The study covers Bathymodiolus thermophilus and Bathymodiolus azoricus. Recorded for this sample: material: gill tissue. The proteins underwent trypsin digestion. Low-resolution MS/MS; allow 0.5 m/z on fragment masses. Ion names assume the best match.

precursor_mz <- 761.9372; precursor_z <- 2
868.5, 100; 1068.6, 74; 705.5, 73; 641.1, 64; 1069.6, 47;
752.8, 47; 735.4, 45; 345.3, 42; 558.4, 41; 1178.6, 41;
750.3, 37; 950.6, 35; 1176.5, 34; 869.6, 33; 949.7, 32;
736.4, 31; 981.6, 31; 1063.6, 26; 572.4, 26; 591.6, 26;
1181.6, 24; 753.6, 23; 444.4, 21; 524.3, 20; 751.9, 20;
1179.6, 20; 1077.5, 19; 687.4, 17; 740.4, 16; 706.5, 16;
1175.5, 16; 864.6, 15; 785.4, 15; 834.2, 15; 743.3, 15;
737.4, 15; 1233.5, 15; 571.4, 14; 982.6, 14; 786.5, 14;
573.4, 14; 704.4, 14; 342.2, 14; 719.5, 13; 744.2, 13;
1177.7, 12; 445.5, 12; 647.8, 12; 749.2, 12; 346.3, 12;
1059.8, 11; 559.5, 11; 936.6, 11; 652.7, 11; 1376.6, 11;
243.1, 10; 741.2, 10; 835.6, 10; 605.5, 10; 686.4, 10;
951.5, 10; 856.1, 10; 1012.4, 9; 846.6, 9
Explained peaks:
345.3  y3
558.4  y5
868.5  y7
981.6  y8
1068.6  y9
1181.6  y10
591.6  y10²⁺
641.1  y11²⁺
243.1  b2
342.2  b3
1178.6  b10
524.3  b5-H2O
705.5  y6 or y12²⁺
752.8  p-H2O²⁺
559.5  y5+i
869.6  y7+i
982.6  y8+i
1069.6  y9+i
1179.6  b10+i
Sequence: IEVLSLYFGRPTK - near certain, 99%
Modified residues: none
Formula: C72H115N17O19
Explained intensity: 49%
Cleavages seen: 7 of 12
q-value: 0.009
Measured neutral mass: 1521.860 Da